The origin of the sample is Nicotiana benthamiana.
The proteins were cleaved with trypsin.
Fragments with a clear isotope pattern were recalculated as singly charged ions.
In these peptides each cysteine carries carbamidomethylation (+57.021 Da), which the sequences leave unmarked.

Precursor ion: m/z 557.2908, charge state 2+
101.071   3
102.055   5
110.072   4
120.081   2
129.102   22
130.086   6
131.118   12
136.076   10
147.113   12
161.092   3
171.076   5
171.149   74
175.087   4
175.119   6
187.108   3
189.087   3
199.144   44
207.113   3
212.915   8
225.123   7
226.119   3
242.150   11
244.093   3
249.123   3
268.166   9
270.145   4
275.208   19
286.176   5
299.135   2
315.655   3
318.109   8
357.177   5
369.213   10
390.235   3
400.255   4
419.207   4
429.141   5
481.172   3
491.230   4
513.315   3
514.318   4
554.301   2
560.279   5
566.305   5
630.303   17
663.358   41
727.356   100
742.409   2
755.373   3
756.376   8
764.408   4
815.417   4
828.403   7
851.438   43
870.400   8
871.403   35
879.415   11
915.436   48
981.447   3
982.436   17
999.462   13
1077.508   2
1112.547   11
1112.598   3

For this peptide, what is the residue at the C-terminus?
Arginine, R.

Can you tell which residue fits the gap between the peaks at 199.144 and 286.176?
The gap amounts to 87.032; the matching residue is serine (S) at residue mass 87.032.

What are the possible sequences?
VVSTPPNPM[+15.9949]R
Est. probability: 0.99

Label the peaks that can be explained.
175.119 (y1), 419.207 (y3), 630.303 (y5), 315.655 (y5^2), 727.356 (y6), 828.403 (y7), 915.436 (y8), 199.144 (b2), 286.176 (b3), 566.305 (y5-64), 663.358 (y6-64), 764.408 (y7-64), 851.438 (y8-64), 268.166 (b3-18), 369.213 (b4-18), 171.149 (a2), 161.092 (internal ST-28), 171.076 (internal ST-18), 187.108 (internal VS), 189.087 (internal ST)

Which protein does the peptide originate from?
WW domain-binding protein 4 (LOC104247135, A0A1U7YB91, Nicotiana sylvestris), residues 198 to 207; number of other genes with the same peptide: 2.

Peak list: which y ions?
y1, y3, y5, y6, y7 and y8.

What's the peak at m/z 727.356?
The peak at m/z 727.356 is assigned to y6, which represents the last 6 residues (PPNPMR), charge 1+.

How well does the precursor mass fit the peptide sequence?
Calc. m/z 557.2897, error +2.0 ppm.